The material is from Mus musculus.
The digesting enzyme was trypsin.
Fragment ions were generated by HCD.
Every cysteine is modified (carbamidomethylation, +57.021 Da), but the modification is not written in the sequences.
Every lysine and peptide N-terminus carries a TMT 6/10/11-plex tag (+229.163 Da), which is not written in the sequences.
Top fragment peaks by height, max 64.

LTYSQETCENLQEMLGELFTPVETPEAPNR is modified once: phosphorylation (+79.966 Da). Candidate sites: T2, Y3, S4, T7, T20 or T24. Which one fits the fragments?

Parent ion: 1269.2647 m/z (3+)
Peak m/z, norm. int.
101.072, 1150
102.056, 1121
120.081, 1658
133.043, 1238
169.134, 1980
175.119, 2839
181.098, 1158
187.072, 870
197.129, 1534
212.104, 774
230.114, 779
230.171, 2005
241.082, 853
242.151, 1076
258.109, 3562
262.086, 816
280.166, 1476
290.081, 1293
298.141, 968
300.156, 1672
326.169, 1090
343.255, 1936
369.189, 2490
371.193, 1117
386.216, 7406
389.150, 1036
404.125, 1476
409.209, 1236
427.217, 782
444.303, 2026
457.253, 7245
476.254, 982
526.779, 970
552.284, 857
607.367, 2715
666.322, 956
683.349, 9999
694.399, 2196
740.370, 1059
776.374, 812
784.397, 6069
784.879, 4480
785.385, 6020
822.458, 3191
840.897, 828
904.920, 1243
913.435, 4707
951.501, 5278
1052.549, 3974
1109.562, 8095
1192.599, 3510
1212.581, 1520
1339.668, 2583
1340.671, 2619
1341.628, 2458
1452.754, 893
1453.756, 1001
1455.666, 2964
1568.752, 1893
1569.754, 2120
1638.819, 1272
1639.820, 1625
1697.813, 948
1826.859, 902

The evidence from y7 at 784.397, y8 at 913.435 and y10 at 1109.562 fits T20 and not T24. What is seen for b7 at 1052.549, b9 at 1341.628 and b10 at 1455.666 fits T20 and does not fit T7. Take b5 at 822.458, b6 at 951.501 and b7 at 1052.549: this evidence fits T20 and not S4. Result: site T20, LTYSQETCENLQEMLGELFT[Phospho]PVETPEAPNR.

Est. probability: 99%
Identified fragments:
ion	m/z
y6	683.349
y10	1109.562
y3	386.216
y4	457.253
y7	784.397
b6	951.501
y8	913.435
b7	1052.549
internal QE	258.109
y11-H3PO4	1192.599
b5	822.458
b10	1455.666
y1	175.119
b3	607.367
y12-H3PO4 isotope	1340.671
y12-H3PO4	1339.668
y3-NH3	369.189
b9	1341.628
b4	694.399
b11 isotope	1569.754
b2	444.303
whole tag	230.171
internal PV-CO	169.134
b1	343.255
b11	1568.752
internal LGE	300.156
imm(F)	120.081
y15-H3PO4 isotope	1639.820
internal PV	197.129
b8	1212.581
internal CEN	404.125
internal CE	290.081
y15-H3PO4	1638.819
imm(C(cam))	133.043
imm(Q)	101.072
imm(E)	102.056
internal LQE	371.193
internal LQ	242.151
internal QEM	389.150
y13-H3PO4 isotope	1453.756
internal PEA	298.141
y6-NH3	666.322
y13-H3PO4	1452.754
internal GE	187.072
internal TC	262.086
internal PVET	427.217
internal QE-CO	230.114
internal PN	212.104